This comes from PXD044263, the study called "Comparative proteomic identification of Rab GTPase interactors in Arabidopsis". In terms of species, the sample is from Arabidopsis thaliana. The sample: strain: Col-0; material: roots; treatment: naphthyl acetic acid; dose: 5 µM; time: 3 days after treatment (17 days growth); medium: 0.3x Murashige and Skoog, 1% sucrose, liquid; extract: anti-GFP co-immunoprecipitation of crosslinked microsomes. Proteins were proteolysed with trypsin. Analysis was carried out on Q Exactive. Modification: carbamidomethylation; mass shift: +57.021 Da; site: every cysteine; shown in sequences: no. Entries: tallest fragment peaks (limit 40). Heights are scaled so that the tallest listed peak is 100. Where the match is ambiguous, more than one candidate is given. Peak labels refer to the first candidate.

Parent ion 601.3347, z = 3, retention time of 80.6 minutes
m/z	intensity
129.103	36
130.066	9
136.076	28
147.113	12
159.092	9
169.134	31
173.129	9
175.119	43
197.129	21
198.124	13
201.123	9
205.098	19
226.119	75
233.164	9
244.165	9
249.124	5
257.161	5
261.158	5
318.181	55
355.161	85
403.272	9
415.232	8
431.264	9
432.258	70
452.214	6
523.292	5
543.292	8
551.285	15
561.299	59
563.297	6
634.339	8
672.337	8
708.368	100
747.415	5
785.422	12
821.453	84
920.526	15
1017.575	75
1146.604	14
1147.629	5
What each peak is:
- y1 +R, 175.12
- y4 +GTV, 432.26
- y5 +E, 561.30
- y6 +F, 708.37
- y7 +L, 821.45
- y8 +V, 920.53
- y9 +P, 1017.58
- b2 +FG, 205.10
- b3 +I, 318.18
- b4 +I, 431.26
- b7 +PQE, 785.42
- y2-NH3, 257.16
- y4-NH3, 415.23
- y5-H2O, 543.29
- a4, 403.27
- internal-PV-CO, 169.13
- internal-TV-CO, 173.13
- internal-PV, 197.13
- internal-PQ-CO, 198.12
- internal-TV, 201.12
- internal-PQ, 226.12
- internal-LF-CO, 233.16
- internal-LF, 261.16
- internal-PQE, 355.16
- internal-PQEP, 452.21
- internal-PQEPV, 551.29
Leading candidate: FGIIPQEPVLFEGTVR, probability 99%
Modifications: none
Formula: C85H132N20O23
Calculated mass: 1800.9774 Da
Error: +2.7 ppm
Explained intensity: 84%
Bonds covered: 10 of 15
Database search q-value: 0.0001
Observed mass: 1800.982 Da